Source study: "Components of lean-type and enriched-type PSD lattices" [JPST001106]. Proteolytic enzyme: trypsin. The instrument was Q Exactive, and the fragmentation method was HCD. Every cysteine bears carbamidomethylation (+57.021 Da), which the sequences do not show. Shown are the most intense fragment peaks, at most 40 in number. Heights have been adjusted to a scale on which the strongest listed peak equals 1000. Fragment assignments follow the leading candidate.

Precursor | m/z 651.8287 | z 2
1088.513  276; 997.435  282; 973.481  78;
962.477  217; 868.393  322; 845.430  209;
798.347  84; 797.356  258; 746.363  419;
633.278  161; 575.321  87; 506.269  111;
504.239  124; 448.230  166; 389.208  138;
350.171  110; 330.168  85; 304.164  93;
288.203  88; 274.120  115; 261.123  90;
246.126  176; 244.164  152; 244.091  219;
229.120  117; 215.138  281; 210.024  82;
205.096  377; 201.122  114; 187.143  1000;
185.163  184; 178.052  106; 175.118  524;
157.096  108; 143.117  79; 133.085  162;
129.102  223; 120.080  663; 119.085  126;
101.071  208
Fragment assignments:
ion	m/z
a2	187.143
y1	175.118
y6	746.363
b2	215.138
y9	1088.513
y7	845.430
immonium Q	101.071
y5	633.278
y3	389.208
y4	504.239
b3	330.168
y8	973.481
Top candidate: TLDQVLEDVDR, 0.99
Mods: none
Share of listed intensity explained: 42%
Bond coverage: 8 of 10
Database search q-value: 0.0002
Observed mass: 1301.643 Da
Stretches of unproven order: T1-L2, V9-D10